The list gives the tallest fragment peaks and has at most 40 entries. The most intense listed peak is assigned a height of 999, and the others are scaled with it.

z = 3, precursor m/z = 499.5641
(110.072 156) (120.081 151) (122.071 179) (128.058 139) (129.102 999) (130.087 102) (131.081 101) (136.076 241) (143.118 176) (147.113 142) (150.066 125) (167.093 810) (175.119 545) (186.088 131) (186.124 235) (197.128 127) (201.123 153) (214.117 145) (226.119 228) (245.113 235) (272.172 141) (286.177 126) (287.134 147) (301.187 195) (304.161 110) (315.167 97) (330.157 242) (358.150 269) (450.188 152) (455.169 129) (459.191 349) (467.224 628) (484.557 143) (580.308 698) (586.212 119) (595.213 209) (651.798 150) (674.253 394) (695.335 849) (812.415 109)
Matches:
1. (+57.02)-HYNSDKDLYER (favoured)
2. H(+57.02)YNSDKDLYER (outside chance)
Too few site-determining ions to place the modification firmly.
Assigned peaks (first sequence): 695.335 (y5) | 167.093 (a1) | 580.308 (y4) | 467.224 (y3) | 175.119 (y1) | 674.253 (b5) | 459.191 (b7++) | 358.150 (b2) | 330.157 (a2) | 136.076 (Y immonium) | 110.072 (H immonium) | 450.188 (b7-H2O++) | 651.798 (y10++) | 287.134 (y2-NH3) | 455.169 (b3-NH3) | 304.161 (y2)

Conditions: Recorded for this sample: organism: Synechococcus; treatment: cyanophage infection. Proteolytic enzyme: trypsin. Mass spectrometer: Q Exactive. Fragmentation method: HCD.